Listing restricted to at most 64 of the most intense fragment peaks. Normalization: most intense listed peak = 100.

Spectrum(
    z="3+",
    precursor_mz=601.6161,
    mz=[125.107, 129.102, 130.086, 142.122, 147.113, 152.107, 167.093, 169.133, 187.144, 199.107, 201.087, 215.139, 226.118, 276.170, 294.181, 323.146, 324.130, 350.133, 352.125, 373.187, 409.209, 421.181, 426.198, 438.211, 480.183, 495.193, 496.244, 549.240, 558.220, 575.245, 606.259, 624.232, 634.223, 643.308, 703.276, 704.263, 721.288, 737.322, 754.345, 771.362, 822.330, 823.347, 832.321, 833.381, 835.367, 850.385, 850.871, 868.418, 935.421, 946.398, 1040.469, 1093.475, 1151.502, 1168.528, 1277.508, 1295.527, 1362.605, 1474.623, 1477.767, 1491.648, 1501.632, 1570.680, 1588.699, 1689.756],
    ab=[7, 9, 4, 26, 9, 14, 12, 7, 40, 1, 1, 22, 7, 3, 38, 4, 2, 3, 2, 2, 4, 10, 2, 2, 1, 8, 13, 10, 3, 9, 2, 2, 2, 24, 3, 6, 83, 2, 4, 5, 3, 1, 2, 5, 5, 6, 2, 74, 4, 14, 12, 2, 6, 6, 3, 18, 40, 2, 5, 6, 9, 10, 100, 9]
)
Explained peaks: y(1) +K at 147.11 | y(2) +F at 294.18 | y(3) +D at 409.21 | y(4) +S at 496.24 | y(5) +F at 643.31 | y(6) +Q at 771.36 | y(7) +P at 868.42 | y(9) +GD at 1040.47 | y(10) +Q at 1168.53 | y(11) +H(cam) at 1362.61 | y(12) +E at 1491.65 | y(13) +P at 1588.70 | y(14) +T at 1689.76 | b(2) +LT at 215.14 | b(8) at 935.42 | y(1)-H2O at 129.10 | y(1)-NH3 at 130.09 | y(2)-H2O at 276.17 | y(6)-NH3 at 754.35 | y(7)-NH3++ at 426.20 | y(10)-NH3 at 1151.50 | y(12)-NH3 at 1474.62 | y(12)-H2O++ at 737.32 | y(13)-H2O at 1570.68 | b(6)-H2O++ at 373.19 | a(2) at 187.14 | TP internal at 199.11 | PQ internal at 226.12 | H(cam)Q internal at 323.15 | EH(cam) internal at 324.13 | FSD internal at 350.13 | PEH(cam) internal at 421.18 | H(cam)QGD internal at 495.19 | PEH(cam)Q internal at 549.24 | PQFSD internal at 575.25 | PEH(cam)QG internal at 606.26 | PEH(cam)QGD internal at 721.29
Potential peptides: {"LTPEH(cam)QGDPQFSDFK": "50%", "LTPE(cam)HQGDPQFSDFK": "25%"}
The peaks do not settle the modification site.
Measured neutral mass: 1801.826 Da

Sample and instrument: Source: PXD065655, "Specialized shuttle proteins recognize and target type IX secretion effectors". The specimen is from Flavobacterium johnsoniae. Sample conditions: strain: CJ1827 (streptomycin-resistant derivative of ATCC 17061); material: cell lysate; medium: Casitone Yeast Extract (CYE); extract: anti-GFP co-immunoprecipitation after DSSO cross-linking. The protease used was trypsin. Analysis was carried out on Q Exactive Plus. The software merged each recognised isotope cluster into one peak at charge 1.